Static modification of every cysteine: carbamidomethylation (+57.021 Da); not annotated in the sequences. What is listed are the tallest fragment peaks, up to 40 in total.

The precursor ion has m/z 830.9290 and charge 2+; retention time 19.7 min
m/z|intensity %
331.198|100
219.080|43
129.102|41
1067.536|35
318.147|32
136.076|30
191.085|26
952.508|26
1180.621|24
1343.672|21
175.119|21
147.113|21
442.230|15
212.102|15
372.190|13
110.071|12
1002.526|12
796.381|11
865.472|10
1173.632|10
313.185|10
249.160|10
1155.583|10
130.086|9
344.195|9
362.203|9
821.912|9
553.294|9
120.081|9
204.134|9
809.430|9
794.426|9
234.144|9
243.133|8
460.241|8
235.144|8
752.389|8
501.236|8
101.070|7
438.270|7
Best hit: VGTCAGLHIYNLGTGK (confidence 0.90)
Modifications: only the fixed ones; Elemental formula: C72H117N21O22S; Theoretical neutral mass: 1659.8403 Da; Precursor error: +1.9 ppm; Intensity explained: 27%; Bond coverage: 6 of 15; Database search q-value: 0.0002; Source protein: UDP-glucose 4-epimerase (VC_A0774, Q9KLH0); Taxon: Vibrio cholerae; Observed mass: 1659.843 Da
Peak labels: 129.102 (a2) | 136.076 (imm(Y)) | 147.113 (y1) | 110.071 (imm(H)) | 1002.526 (y9) | 796.381 (b8) | 865.472 (y8) | 130.086 (y1-NH3) | 344.195 (y4-H2O) | 362.203 (y4) | 821.912 (precursor-H2O++) | 204.134 (y2) | 752.389 (y7)

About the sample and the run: Biological source: Vibrio cholerae O1 biovar El Tor str. N16961. Sample details: strain: N16961; material: membrane fraction; fraction: gel band 10. Enzyme used for proteolysis: trypsin. Instrument used: Orbitrap Fusion Lumos.